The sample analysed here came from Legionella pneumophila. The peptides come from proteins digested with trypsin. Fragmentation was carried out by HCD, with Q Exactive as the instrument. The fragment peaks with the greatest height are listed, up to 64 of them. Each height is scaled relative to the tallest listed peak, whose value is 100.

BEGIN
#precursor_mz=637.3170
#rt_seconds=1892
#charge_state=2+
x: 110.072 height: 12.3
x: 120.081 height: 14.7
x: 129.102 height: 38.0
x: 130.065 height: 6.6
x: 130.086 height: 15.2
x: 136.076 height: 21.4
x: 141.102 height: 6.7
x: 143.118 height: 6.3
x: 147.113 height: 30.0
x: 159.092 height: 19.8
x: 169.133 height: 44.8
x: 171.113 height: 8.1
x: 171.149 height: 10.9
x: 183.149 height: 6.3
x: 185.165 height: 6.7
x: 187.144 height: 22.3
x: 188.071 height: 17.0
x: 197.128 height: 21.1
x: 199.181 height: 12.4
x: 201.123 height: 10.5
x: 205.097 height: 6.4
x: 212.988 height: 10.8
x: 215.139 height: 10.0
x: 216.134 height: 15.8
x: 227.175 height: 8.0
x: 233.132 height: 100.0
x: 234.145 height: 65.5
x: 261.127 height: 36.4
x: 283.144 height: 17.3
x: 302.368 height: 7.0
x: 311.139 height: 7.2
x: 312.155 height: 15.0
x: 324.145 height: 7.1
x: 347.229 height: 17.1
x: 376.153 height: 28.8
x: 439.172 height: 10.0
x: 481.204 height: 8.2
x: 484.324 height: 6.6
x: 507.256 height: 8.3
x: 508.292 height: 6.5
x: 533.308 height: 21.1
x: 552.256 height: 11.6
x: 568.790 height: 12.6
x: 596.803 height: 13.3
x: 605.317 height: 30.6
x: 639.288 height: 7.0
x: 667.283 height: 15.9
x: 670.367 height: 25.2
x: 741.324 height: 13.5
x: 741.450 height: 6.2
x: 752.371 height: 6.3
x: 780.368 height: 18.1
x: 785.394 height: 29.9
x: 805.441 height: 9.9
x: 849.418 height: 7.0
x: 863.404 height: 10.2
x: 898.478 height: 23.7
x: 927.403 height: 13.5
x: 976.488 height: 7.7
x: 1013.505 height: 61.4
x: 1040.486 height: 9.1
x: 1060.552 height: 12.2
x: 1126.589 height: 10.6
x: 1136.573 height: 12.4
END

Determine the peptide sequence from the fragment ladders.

A neutral mass of 1272.619 Da follows from the precursor at m/z 637.3170 with charge 2+.

For the y series, read from the C-terminus and start from water plus a proton (19.018):
y1 147.113: +128.095 = K
y2 234.145: +87.032 = S
y3 347.229: +113.084 = L/I
y4 533.308: +186.079 = W
y5 670.367: +137.059 = H
y6 785.394: +115.027 = D
y7 898.478: +113.084 = L/I
y8 1013.505: +115.027 = D
y9 1126.589: +113.084 = L/I
From: last y ion; to: whole peptide (MH+); difference: 147.04 = M(+15.99)

We read the b series from the N-terminus, starting from a proton (1.007):
b2 261.127: +260.120 = a gap (could be L/I + M(+15.99), or P + Y, in either order)
b3 376.153: +115.026 = D
b? 741.324: +365.171 = an open gap
b? 927.403: +186.079 = W
b? 1040.486: +113.083 = L/I
(MH+ - H2O) less the final b ion: 215.13 = a gap (could be K + S, in either order)

For the matched peptide, M[+15.9949]LDIDHWISK, the calculated mass is 1272.617 Da. These steps cannot tell L from I.

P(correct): 99%
Assigned peaks: 110.072 is immonium H, 129.102 is y1-H2O, 130.086 is y1-NH3, 147.113 is y1, 159.092 is immonium W, 197.128 is b2-CH4SO, 201.123 is internal-IS, 216.134 is y2-H2O, 233.132 is a2, 234.145 is y2, 261.127 is b2, 312.155 is b3-CH4SO, 324.145 is internal-HW, 347.229 is y3, 376.153 is b3, 439.172 is internal-DHW, 481.204 is internal-DIDH, 507.256 is y8²⁺, 533.308 is y4, 552.256 is internal-IDHW, 605.317 is p-CH4SO²⁺, 670.367 is y5, 741.324 is b6, 785.394 is y6, 863.404 is b7-CH4SO, 898.478 is y7, 927.403 is b7, 976.488 is b8-CH4SO, 1013.505 is y8, 1040.486 is b8, 1126.589 is y9